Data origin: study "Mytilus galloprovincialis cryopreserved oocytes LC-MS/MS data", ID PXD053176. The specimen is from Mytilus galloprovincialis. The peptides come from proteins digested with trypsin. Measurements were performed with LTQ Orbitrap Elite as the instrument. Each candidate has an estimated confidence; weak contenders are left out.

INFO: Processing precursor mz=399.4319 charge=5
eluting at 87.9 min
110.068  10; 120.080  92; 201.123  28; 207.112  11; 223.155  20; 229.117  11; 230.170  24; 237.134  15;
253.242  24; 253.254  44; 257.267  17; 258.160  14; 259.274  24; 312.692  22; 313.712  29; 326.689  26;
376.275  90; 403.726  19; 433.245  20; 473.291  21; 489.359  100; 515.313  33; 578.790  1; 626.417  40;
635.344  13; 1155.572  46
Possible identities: {"(tmt)-ERHPGSFDIVHIK(tmt)": 0.99}
Modifications: a TMT 6/10/11-plex tag on the N-terminus and a TMT 6/10/11-plex tag on K13 | Mass error: -4.0 ppm | Intensity explained: 73% | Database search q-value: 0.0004 | Species: Mytilus galloprovincialis | Order not fixed by the main ion series: E1-R2, P4-G5, S6-D8, I9-V10
Annotated peaks: 120.080 immonium F | 201.123 int. DI-28 | 229.117 int. DI | 230.170 whole tag | 237.134 int. VH | 258.160 b2^2+ | 313.712 y3^2+ | 326.689 b3^2+ | 376.275 y1 | 403.726 b5^2+ | 489.359 y2 | 515.313 b2 | 626.417 y3 | 635.344 b3-17 | 1155.572 b8